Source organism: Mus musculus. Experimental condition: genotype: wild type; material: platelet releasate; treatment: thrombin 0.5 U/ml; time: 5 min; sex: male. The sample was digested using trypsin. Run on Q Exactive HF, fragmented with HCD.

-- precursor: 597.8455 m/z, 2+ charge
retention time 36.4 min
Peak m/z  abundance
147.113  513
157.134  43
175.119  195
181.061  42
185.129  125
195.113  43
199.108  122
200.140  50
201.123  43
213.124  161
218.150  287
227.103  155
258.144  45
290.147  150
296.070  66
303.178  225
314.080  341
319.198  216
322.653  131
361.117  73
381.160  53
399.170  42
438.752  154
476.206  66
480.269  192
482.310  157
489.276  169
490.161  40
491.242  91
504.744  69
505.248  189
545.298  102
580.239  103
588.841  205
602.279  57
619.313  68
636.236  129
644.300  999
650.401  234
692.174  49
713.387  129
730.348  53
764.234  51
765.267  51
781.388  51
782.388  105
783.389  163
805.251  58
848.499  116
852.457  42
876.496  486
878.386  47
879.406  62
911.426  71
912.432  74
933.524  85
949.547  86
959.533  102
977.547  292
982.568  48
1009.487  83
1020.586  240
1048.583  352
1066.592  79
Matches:
  [Delta:H(2)C(2)]-VSIRPAPETAK, very likely
Calculated monoisotopic mass: 1193.6768 Da
Share of listed intensity explained: 53%
Bonds covered: 6 of 10
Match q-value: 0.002
Source protein: Complement C3 (C3, P01027)
Position in protein: 1365-1375
Observed mass: 1193.676 Da
Residues the ladder does not order: V1-S2, I3-R4, P5-A6, P7-E8
Explained peaks: 147.113 -> y1 | 876.496 -> b8 | 1048.583 -> b10 | 977.547 -> b9 | 218.150 -> y2 | 1020.586 -> a10 | 650.401 -> b6 | 319.198 -> y3 | 588.841 -> precursor-H2O++ | 480.269 -> b9-H2O++ | 489.276 -> b9++ | 213.124 -> b2 | 482.310 -> b4 | 227.103 -> int. PE | 438.752 -> b8++ | 713.387 -> y7 | 185.129 -> a2 | 199.108 -> int. PE-CO | 848.499 -> a8 | 959.533 -> b9-H2O | 545.298 -> y5 | 949.547 -> a9 | 200.140 -> y2-H2O | 982.568 -> y9 | 195.113 -> b2-H2O | 201.123 -> y2-NH3 | 852.457 -> y8-NH3